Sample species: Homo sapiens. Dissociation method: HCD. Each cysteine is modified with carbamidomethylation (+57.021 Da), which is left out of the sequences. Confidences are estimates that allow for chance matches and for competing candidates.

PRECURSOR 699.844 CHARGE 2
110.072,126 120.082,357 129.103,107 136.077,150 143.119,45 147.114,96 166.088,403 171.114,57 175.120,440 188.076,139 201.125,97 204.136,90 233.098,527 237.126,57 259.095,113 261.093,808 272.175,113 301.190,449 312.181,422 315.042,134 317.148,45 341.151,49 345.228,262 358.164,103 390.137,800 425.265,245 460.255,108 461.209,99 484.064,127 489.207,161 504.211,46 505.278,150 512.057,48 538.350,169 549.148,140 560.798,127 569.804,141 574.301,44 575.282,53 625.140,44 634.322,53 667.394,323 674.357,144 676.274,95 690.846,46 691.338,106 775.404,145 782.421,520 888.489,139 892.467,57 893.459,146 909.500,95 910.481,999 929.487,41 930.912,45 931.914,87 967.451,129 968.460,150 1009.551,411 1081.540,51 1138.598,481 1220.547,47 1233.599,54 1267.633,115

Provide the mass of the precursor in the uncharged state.
Neutral mass: 1397.673 Da; formula: (m/z − 1.00728) × 2.

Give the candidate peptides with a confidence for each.
MEEVQDELIHR - 99%

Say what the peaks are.
110.07 -> immonium H | 175.12 -> y1 | 233.10 -> a2 | 259.10 -> internal EE | 261.09 -> b2 | 312.18 -> y2 | 358.16 -> internal EEV | 390.14 -> b3 | 425.27 -> y3 | 461.21 -> a4 | 489.21 -> b4 | 505.28 -> y8++ | 538.35 -> y4 | 560.80 -> y9-H2O++ | 569.80 -> y9++ | 634.32 -> y10++ | 667.39 -> y5 | 782.42 -> y6 | 892.47 -> y7-H2O | 893.46 -> y7-NH3 | 910.48 -> y7 | 1009.55 -> y8 | 1138.60 -> y9 | 1267.63 -> y10

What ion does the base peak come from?
That peak, m/z 910.481, is y7: the last 7 residues (QDELIHR), charge 1+.

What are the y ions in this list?
y1, y2, y3, y4, y5, y6, y7, y8, y9 and y10.